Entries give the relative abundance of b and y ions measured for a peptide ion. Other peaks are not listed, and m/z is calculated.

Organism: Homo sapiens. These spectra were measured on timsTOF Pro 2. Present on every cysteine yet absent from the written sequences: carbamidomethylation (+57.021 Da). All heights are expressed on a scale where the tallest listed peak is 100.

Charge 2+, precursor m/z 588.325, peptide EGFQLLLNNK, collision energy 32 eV
261.1557; 67 y2
375.1987; 37 y3
462.1983; 32 b4
488.2827; 77 y4
575.2824; 100 b5
601.3668; 87 y5
688.3665; 67 b6
714.4509; 71 y6
801.4505; 17 b7
842.5094; 31 y7
1046.5994; 29 y9

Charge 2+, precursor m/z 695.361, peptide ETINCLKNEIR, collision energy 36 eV
288.2030; 44 y2
458.2245; 23 b4
531.2885; 100 y4
659.3835; 41 y5
772.4676; 12 y6
932.4982; 54 y7
1046.5411; 38 y8
1159.6252; 28 y9
1260.6729; 11 y10

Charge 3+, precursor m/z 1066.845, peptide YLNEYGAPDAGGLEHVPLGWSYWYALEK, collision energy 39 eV
520.2402; 89 b4
683.3035; 42 b5
740.3250; 20 b6
811.3621; 89 b7
843.8915; 18 b16^2
939.4647; 100 y15^2
972.4825; 100 y7
1146.0602; 18 y20^2
1194.5865; 67 y21^2
1195.5580; 84 b22^2
1230.1051; 58 y22^2
1258.6158; 51 y23^2
1321.6060; 47 b13
1340.1476; 71 y24^2
1404.6688; 89 y25^2
1461.6903; 20 y26^2
1512.7522; 20 y12

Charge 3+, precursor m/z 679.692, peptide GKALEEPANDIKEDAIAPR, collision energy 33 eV
257.1608; 39 b3
343.2088; 40 y3
370.2449; 44 b4
386.2034; 27 y7^2
450.2509; 64 y8^2
456.2929; 57 y4
506.7929; 73 y9^2
513.2485; 11 b10^2
527.3300; 66 y5
564.3064; 56 y10^2
621.3279; 23 y11^2
628.3301; 51 b6
642.3569; 53 y6
705.3728; 100 y13^2
769.8941; 41 y14^2
771.3995; 37 y7
834.4154; 16 y15^2
890.9574; 54 y16^2
899.4945; 11 y8
926.4760; 33 y17^2
1025.4899; 34 b10
1127.6055; 54 y10
1138.5739; 46 b11
1312.6855; 49 y12
1409.7383; 38 y13

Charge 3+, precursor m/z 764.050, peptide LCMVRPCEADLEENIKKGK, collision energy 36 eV
274.1220; 61 b2
332.2292; 20 y3
405.1625; 78 b3
408.7505; 49 y7^2
460.3242; 33 y4
473.2718; 62 y8^2
523.7327; 32 b8^2
529.8138; 50 y9^2
559.2512; 66 b9^2
573.4083; 32 y5
587.3273; 26 y10^2
616.7646; 80 b10^2
660.3320; 14 b5
673.3067; 38 b11^2
687.4512; 36 y6
815.9089; 41 y14^2
816.4938; 66 y7
859.3707; 100 b14^2
893.9595; 29 y15^2
917.4154; 16 b7
943.4937; 58 y16^2
945.5364; 14 y8
1009.0139; 61 y17^2
1046.4580; 32 b8
1072.5184; 18 b18^2
1089.0292; 45 y18^2
1232.5221; 18 b10
1244.6844; 29 y11
1345.6061; 29 b11

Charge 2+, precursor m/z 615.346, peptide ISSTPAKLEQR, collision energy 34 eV
303.1775; 100 y2
432.2201; 37 y3
486.2558; 13 b5
545.3042; 26 y4
673.3992; 48 y5
744.4363; 29 y6
841.4890; 67 y7
927.5146; 46 b9
1029.5687; 25 y9
1116.6007; 13 y10

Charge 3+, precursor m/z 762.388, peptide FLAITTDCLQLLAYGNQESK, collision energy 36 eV
332.1969; 62 b3
491.2460; 63 y4
605.2889; 34 y5
662.3104; 100 y6
825.3737; 14 y7
896.4108; 15 y8
922.4339; 85 b8
1009.4949; 38 y9
1035.5179; 13 b9
1122.5790; 33 y10
1163.5765; 90 b10
1276.6606; 28 b11
1638.7792; 33 y14

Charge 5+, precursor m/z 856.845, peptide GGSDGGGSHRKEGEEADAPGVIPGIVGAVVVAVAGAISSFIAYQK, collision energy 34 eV
275.1714; 22 y2
317.1092; 17 b4
438.2347; 100 y3
509.2718; 69 y4
528.7899; 18 y9^2
592.8192; 15 y11^2
622.3559; 46 y5
628.3377; 20 y12^2
656.2872; 25 b14^2
762.9247; 8 y15^2
769.4243; 52 y6
849.3591; 8 b18^2
856.4564; 33 y7
868.3656; 16 b10
897.8855; 16 b19^2
926.0224; 18 y19^2
926.3962; 20 b20^2
943.4883; 26 y8
975.9305; 44 b21^2
1032.4725; 65 b22^2
1056.5724; 30 y9
1109.1357; 19 y23^2
1109.5096; 27 b24^2
1127.6095; 31 y10
1165.6777; 14 y24^2
1166.0516; 9 b25^2
1184.6310; 39 y11
1215.5858; 26 b26^2
1255.6681; 7 y12
1279.6151; 29 b28^2
1354.7366; 7 y13
1425.7737; 8 y14
1524.8420; 8 y15

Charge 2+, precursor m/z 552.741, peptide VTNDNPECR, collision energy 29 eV
315.1663; 51 b3
335.1496; 48 y2
464.1922; 13 y3
561.2449; 100 y4
675.2879; 76 y5
790.3148; 58 y6
904.3577; 27 y7
1005.4055; 56 y8

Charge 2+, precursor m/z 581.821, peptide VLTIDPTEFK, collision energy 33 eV
294.1812; 18 y2
314.2074; 36 b3
423.2238; 33 y3
524.2715; 38 y4
621.3243; 100 y5
736.3512; 42 y6
849.4352; 23 y7
950.4829; 47 y8
1063.5670; 14 y9

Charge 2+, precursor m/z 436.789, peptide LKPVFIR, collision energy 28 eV
288.2030; 10 y2
435.2714; 13 y3
534.3398; 15 y4
631.3926; 100 y5
759.4875; 4 y6